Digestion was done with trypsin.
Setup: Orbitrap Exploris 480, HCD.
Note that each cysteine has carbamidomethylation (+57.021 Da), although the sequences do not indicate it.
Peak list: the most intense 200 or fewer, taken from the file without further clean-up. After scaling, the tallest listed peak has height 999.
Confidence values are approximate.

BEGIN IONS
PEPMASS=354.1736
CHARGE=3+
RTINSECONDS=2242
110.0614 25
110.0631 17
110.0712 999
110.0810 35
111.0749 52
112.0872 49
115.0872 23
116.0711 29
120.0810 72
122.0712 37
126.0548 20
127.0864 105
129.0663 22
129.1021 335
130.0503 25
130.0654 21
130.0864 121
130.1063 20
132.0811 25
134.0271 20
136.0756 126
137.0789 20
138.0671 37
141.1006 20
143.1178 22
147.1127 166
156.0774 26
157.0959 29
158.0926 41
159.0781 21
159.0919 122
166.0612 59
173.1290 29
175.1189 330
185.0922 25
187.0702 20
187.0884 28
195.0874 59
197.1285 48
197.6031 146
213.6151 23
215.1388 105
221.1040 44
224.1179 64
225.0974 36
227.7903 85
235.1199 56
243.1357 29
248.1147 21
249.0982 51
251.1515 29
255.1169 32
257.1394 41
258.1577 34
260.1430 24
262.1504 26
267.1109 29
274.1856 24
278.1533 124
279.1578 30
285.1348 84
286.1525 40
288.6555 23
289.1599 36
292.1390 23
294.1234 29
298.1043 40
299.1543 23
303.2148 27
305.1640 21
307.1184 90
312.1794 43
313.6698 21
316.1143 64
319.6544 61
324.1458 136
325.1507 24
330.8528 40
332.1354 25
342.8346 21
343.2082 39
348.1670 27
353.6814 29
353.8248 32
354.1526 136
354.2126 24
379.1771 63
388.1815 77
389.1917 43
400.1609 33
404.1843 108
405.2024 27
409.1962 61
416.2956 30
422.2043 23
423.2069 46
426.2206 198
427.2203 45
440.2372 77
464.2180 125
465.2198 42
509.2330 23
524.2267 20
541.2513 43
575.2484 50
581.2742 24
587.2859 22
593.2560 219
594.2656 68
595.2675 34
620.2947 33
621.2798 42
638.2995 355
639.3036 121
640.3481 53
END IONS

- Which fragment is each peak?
  110.0712 [imm H]; 111.0749 [imm H isotope]; 112.0872 [imm R-NH3]; 158.0926 [y1-NH3]; 159.0919 [imm W]; 175.1189 [y1]; 213.6151 [y3++]; 258.1577 [a2]; 286.1525 [b2]; 289.1599 [y2]; 319.6544 [y5++]; 348.1670 [p-H2O+++]; 379.1771 [y6-H2O++]; 388.1815 [y6++]; 405.2024 [b3-H2O]; 409.1962 [y3-NH3]; 423.2069 [b3]; 426.2206 [y3]; 427.2203 [y3 isotope]; 524.2267 [y4-NH3]; 541.2513 [y4]; 620.2947 [y5-H2O]; 621.2798 [y5-NH3]; 638.2995 [y5]; 639.3036 [y5 isotope]

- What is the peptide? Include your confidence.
  1. VWHPDHNR (0.99)

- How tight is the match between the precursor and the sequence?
  Calculation gives m/z 354.1739, hence an error of -0.8 ppm.

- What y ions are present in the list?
  y1, y2, y3, y4, y5 and y6.

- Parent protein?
  DnaJ homolog subfamily C member 22 (Dnajc22, Q8CHS2), residues 303 to 310.